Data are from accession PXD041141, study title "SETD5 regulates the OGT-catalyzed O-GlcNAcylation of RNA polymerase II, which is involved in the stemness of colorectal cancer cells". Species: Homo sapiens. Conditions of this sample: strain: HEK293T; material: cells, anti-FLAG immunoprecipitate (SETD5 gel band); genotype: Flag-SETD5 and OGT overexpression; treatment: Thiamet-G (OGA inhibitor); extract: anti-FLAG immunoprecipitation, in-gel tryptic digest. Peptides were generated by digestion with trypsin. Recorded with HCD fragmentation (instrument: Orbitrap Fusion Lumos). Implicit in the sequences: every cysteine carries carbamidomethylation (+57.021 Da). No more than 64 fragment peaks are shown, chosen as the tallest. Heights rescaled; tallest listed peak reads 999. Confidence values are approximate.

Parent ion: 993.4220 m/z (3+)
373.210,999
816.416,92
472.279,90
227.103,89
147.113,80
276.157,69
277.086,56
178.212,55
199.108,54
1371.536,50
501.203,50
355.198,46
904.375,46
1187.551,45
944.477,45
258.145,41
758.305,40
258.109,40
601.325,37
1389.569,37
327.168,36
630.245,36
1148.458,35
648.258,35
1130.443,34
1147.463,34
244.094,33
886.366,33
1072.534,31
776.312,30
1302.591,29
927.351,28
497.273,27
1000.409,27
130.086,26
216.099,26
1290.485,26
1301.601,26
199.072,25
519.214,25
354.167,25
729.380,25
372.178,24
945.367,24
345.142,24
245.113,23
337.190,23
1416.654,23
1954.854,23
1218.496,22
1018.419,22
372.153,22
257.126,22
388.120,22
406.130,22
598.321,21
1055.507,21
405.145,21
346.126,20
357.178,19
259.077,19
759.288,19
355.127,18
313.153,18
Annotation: y1-NH3 at 130.086, y1 at 147.113, int(PE-CO) at 199.108, int(QS) at 216.099, int(PE) at 227.103, int(NE) at 244.094, int(QQ) at 257.126, int(EQ) at 258.109, y2-H2O at 258.145, int(EM[+15.9949]-H2O) at 259.077, y2 at 276.157, int(EM[+15.9949]) at 277.086, int(SQE) at 345.142, int(SEE) at 346.126, b3-H2O at 354.167, y3-H2O at 355.198, int(QEV) at 357.178, int(QNE) at 372.153, b3 at 372.178, y3 at 373.210, int(EM[+15.9949]E-H2O) at 388.120, int(M[+15.9949]EQ) at 405.145, int(EM[+15.9949]E) at 406.130, y4 at 472.279, b4-H2O at 501.203, b4 at 519.214, y5 at 601.325, b5-H2O at 630.245, b5 at 648.258, y6 at 729.380, b6-H2O at 758.305, b6-NH3 at 759.288, b6 at 776.312, y7 at 816.416, b7-H2O at 886.366, b7 at 904.375, y8 at 944.477, b8-H2O at 1000.409, b8 at 1018.419, y9-NH3 at 1055.507, y9 at 1072.534, b9-NH3 at 1130.443, b9 at 1147.463, b9 iso1 at 1148.458, y10 at 1187.551, b10 at 1218.496, y11 at 1301.601
Rank 1: ELEM[+15.9949]EQQNEASEENNDQQSQEVPEK
Confidence in the match: secure, 99%
Lower-ranked matches: -
Modifications: oxidation on M4
Chemical formula: C117H184N34O55S
Calculated monoisotopic mass: 2977.2367 Da
Precursor mass error: +2.5 ppm
From protein: Histone-lysine N-methyltransferase SETD5 (SETD5, Q9C0A6)
Taxon: Homo sapiens
Measured neutral mass: 2977.244 Da
Order taken from the database: E1-E3, S11-N14